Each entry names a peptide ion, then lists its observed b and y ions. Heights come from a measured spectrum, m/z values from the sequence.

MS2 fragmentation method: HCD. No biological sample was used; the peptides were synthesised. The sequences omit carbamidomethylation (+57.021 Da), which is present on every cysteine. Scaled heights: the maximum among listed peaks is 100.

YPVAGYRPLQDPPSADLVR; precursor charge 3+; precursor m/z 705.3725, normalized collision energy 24
1260.637=8% b11
1097.559=4% y10
976.023=12% y18^2+
927.497=64% y17^2+
877.963=100% y16^2+
864.423=4% b16^2+
854.473=68% y8
842.444=52% y15^2+
813.934=8% y14^2+
757.420=12% y7
630.822=56% b11^2+
549.283=12% y10^2+
431.229=16% b4
427.740=32% y8^2+
387.271=8% y3
360.192=20% b3
261.123=36% b2

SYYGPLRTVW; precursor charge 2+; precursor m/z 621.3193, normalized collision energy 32
1037.542=13% b9
991.536=79% y8
938.473=6% b8
837.425=5% b7
828.473=100% y7
771.451=45% y6
674.398=5% y5
561.314=8% y4
496.272=2% y8^2+
471.187=2% b4
414.740=3% y7^2+
414.166=3% b3
386.229=17% y6^2+
304.166=3% y2
251.103=32% b2
205.097=20% y1

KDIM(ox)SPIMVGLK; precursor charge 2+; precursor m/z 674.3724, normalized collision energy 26
1219.642=100% y11
1201.632=59% b11
1104.616=41% y10
1088.548=52% b10
1031.526=52% b9
991.531=37% y9
932.458=36% b8
844.496=78% y8
801.417=20% b7
757.464=67% y7
610.325=6% y11^2+
591.281=25% b5
552.811=16% y10^2+
547.327=23% y5
544.778=25% b10^2+
504.249=19% b4
466.733=3% b8^2+
416.287=33% y4
357.213=31% b3
317.218=94% y3
260.197=33% y2
244.129=31% b2
147.113=72% y1

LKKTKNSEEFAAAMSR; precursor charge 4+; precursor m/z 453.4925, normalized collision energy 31
1058.584=2% b9
709.886=2% b13^2+
674.367=11% b12^2+
638.848=26% b11^2+
606.303=10% y6
603.330=30% b10^2+
535.266=64% y5
529.796=31% b9^2+
471.329=2% b4
464.229=100% y4
426.235=2% b11^3+
402.556=2% b10^3+
400.753=1% b7^2+
393.191=94% y3
370.281=2% b3
353.533=1% b9^3+
268.136=6% y5^2+
262.151=49% y2
242.186=14% b2
232.618=8% y4^2+
197.099=5% y3^2+
175.119=37% y1

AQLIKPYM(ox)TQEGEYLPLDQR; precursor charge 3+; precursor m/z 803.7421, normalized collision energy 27
1781.878=1% b15
1505.730=3% b13
1347.654=1% y11
1319.666=2% b11
1219.595=13% y10
1190.624=5% b10
1105.562=9% y18^2+
1090.553=26% y9
1062.565=4% b9
1049.020=6% y17^2+
1033.531=6% y8
992.478=6% y16^2+
961.518=6% b8
928.430=3% y15^2+
904.489=25% y7
891.443=2% b15^2+
834.901=4% b14^2+
814.482=3% b7
753.369=9% b13^2+
741.425=26% y6
688.848=4% b12^2+
660.337=7% b11^2+
628.341=100% y5
595.816=3% b10^2+
554.366=2% b5
531.786=2% b9^2+
531.289=5% y4
481.262=1% b8^2+
426.271=13% b4
418.204=5% y3
371.216=4% y6^2+
314.674=16% y5^2+
313.187=26% b3
303.178=25% y2
200.103=30% b2
175.119=1% y1

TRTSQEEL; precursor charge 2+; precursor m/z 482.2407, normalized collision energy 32
832.380=74% b7
703.337=100% b6
574.294=62% b5
446.236=20% b4
359.204=6% b3
352.172=4% b6^2+
287.651=3% b5^2+
258.156=15% b2
132.102=51% y1

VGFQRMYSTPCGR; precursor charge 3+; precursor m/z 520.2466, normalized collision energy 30
1070.509=1% b9
971.407=3% y8
969.461=3% b8
882.429=3% b7
840.367=3% y7
730.332=100% y12^2+
719.366=4% b6
701.821=29% y11^2+
677.304=12% y6
628.287=13% y10^2+
590.271=5% y5
588.325=2% b5
564.258=3% y9^2+
489.224=41% y4
392.171=5% y3
295.639=1% y5^2+
245.116=15% y4^2+
232.140=1% y2
175.119=5% y1
157.097=5% b2

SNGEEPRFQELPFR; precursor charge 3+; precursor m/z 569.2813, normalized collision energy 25
809.902=4% y13^2+
752.881=100% y12^2+
724.370=15% y11^2+
661.367=6% y5
659.849=42% y10^2+
595.327=84% y9^2+
546.801=2% y8^2+
532.324=5% y4
517.189=1% b5
419.240=13% y3
388.146=2% b4
259.104=4% b3
210.124=2% y3^2+
202.082=22% b2
175.119=2% y1

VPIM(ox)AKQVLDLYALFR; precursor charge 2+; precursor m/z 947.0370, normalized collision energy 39
1436.826=30% y12
1365.789=37% y11
1237.694=65% y10
1111.618=3% b10
1109.635=58% y9
1010.567=55% y8
897.483=37% y7
883.507=2% b8
784.439=5% b7
782.456=100% y6
683.398=6% y11^2+
669.372=16% y5
656.380=4% b6
528.285=6% b5
506.309=13% y4
457.248=17% b4
435.271=9% y3
322.187=12% y2
310.213=14% b3
197.128=50% b2
175.119=34% y1

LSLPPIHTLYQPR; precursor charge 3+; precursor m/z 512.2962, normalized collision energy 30
1124.621=8% y9
1027.568=3% y8
914.484=7% y7
777.425=8% y6
711.399=4% y12^2+
676.378=4% y5
667.883=4% y11^2+
611.341=100% y10^2+
562.814=14% y9^2+
457.746=5% y7^2+
272.172=2% y2
201.123=10% b2